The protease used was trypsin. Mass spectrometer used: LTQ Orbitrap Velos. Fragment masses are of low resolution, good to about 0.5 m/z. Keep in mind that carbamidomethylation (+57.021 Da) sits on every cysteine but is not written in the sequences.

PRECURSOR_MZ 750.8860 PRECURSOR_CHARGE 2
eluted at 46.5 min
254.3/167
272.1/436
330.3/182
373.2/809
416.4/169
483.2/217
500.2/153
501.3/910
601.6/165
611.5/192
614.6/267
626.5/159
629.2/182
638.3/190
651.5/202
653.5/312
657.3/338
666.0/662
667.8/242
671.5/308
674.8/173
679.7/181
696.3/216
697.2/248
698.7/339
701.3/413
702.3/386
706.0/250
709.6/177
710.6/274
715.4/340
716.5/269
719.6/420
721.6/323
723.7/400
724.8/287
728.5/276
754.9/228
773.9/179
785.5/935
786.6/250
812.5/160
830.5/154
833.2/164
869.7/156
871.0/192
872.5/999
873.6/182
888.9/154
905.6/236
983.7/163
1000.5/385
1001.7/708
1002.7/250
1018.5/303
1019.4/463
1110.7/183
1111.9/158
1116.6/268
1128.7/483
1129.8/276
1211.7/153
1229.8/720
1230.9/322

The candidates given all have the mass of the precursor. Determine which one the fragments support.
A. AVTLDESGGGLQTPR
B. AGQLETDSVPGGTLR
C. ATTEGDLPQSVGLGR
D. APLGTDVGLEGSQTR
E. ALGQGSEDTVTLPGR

A fits best. The b and y ions that match come to 19 for A, 4 for B, 6 for C, 1 for D and 1 for E.

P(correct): 99%
Fragment assignments:
- 254.3: b3-H2O or y2-H2O
- 272.1: y2 or b3
- 373.2: y3
- 500.2: b5
- 501.3: y4
- 611.5: b6-H2O
- 614.6: y5
- 629.2: b6
- 666.0: y13(2+)
- 671.5: y6
- 715.4: y14(2+)
- 728.5: y7
- 785.5: y8
- 786.6: y8 M+1
- 812.5: b9-H2O
- 830.5: b9
- 872.5: y9
- 873.6: y9 M+1
- 1000.5: b11
- 1001.7: y10
- 1002.7: y10 M+1
- 1110.7: b12-H2O
- 1111.9: b12-H2O M+1
- 1116.6: y11
- 1128.7: b12
- 1129.8: b12 M+1
- 1211.7: b13-H2O or y12-H2O
- 1229.8: y12
- 1230.9: y12 M+1